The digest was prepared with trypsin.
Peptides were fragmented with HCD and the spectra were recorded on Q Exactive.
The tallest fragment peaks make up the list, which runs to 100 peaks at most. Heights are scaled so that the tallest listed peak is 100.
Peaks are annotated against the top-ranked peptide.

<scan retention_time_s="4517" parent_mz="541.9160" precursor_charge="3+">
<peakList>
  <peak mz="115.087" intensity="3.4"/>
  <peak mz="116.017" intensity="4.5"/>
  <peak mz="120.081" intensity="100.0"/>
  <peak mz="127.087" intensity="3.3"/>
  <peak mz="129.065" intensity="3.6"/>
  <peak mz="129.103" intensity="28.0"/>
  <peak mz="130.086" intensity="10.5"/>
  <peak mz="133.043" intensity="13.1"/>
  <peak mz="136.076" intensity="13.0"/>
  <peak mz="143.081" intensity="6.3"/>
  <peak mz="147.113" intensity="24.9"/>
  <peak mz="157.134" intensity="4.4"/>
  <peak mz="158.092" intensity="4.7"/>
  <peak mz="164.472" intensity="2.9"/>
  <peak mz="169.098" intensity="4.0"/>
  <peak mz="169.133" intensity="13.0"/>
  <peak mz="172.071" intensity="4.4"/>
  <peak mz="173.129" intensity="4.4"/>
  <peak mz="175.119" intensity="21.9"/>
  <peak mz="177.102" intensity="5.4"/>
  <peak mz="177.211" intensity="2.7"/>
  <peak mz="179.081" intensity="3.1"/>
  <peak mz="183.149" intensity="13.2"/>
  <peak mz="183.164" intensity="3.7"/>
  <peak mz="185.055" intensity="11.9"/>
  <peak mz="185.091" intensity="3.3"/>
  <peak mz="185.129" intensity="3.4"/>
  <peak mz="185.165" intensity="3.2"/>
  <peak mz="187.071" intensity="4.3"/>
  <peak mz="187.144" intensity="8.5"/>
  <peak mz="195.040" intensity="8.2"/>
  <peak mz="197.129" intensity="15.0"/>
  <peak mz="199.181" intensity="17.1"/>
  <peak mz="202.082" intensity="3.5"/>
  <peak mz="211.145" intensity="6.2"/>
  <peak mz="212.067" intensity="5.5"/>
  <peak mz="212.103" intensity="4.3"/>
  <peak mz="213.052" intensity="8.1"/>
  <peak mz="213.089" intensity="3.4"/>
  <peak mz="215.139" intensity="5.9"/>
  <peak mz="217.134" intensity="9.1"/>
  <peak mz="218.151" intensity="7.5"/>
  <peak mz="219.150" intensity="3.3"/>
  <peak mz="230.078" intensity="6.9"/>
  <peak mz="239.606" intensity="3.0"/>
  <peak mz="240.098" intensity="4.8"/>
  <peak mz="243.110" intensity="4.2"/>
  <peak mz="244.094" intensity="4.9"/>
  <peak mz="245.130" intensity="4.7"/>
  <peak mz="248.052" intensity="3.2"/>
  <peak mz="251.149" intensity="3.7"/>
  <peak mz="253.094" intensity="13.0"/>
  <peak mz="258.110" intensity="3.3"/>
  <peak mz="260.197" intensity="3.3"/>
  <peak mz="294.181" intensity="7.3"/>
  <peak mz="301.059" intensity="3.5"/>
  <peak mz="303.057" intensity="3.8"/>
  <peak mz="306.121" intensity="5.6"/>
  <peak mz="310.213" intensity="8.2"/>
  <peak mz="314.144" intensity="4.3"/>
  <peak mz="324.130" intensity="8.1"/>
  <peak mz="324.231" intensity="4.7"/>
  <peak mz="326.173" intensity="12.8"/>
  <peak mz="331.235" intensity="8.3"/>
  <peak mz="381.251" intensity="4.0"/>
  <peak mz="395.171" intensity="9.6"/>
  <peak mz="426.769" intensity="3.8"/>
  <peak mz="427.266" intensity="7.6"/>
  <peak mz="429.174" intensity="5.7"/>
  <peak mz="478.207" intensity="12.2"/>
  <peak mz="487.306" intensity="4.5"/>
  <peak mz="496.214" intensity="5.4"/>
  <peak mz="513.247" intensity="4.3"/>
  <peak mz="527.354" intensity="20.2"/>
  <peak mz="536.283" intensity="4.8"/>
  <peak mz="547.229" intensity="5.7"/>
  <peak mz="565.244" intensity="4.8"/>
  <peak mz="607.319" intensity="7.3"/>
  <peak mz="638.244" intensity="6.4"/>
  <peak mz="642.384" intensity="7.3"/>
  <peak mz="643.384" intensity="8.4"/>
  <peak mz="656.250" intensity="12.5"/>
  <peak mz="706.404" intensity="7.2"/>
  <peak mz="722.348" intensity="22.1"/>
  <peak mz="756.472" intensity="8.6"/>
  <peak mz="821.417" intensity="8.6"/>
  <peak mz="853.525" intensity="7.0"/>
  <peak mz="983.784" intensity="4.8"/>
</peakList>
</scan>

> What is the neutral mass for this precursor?
1622.726 Da, found by subtracting 1.00728 from the m/z and multiplying the difference by 3.

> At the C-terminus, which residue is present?
K (lysine).

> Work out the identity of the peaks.
147.113,y1
294.181,y2
536.283,y5
607.319,y6
722.348,y7
821.417,y8
253.094,b2
324.130,b3
395.171,b4
496.214,b5
656.250,b6
129.103,y1-H2O
130.086,y1-NH3
306.121,b3-H2O
478.207,b5-H2O
239.606,b5-H2O^2
638.244,b6-H2O
243.110,internal-AGN
244.094,internal-DAG
258.110,internal-DAA
314.144,internal-AGNA
120.081,imm. F
133.043,imm. C(cam)

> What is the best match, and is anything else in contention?
HDAATC[Carbamidomethyl]FVDAGNAFK
Conf.: very high, 99%
Alternative assignments: n/a

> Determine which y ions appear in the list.
y1, y2, y5, y6, y7 and y8.

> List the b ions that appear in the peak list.
b2, b3, b4, b5 and b6.

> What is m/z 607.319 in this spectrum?
The peak at m/z 607.319 is assigned to y6, which represents the last 6 residues (AGNAFK), charge 1+.